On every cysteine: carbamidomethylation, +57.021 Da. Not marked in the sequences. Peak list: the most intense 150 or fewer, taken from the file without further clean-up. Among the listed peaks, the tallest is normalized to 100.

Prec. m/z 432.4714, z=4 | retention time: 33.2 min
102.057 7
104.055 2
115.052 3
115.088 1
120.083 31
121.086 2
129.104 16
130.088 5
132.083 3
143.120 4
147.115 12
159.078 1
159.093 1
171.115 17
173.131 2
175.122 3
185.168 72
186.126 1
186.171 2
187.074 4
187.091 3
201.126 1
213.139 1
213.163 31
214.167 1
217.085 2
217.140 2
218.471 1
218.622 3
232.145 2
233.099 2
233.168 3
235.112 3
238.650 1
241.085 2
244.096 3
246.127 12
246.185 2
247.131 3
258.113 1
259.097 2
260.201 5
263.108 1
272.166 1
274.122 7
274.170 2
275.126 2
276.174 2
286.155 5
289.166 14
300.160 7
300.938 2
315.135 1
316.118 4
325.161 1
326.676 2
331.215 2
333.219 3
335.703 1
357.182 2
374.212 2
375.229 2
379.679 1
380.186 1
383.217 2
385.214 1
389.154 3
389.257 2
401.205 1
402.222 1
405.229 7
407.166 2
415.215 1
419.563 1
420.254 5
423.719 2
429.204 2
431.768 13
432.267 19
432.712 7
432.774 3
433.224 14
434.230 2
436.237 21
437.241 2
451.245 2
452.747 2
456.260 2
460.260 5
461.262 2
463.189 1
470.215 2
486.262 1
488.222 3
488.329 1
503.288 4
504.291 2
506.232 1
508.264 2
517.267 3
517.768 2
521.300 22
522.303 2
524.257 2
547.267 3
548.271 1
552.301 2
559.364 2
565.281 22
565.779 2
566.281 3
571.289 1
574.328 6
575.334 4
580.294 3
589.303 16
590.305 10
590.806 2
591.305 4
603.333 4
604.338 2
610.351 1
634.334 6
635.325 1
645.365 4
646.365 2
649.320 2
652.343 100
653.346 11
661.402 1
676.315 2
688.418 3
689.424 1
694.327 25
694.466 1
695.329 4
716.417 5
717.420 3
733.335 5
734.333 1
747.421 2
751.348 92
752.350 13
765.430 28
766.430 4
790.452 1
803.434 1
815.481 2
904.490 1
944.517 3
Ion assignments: none made
Top candidate: unknown
Neutral mass: 1725.856 Da

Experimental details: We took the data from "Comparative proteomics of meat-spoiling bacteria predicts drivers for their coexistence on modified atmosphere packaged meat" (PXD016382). The protease used was trypsin. MS/MS on Q Exactive HF-X, fragmentation by HCD.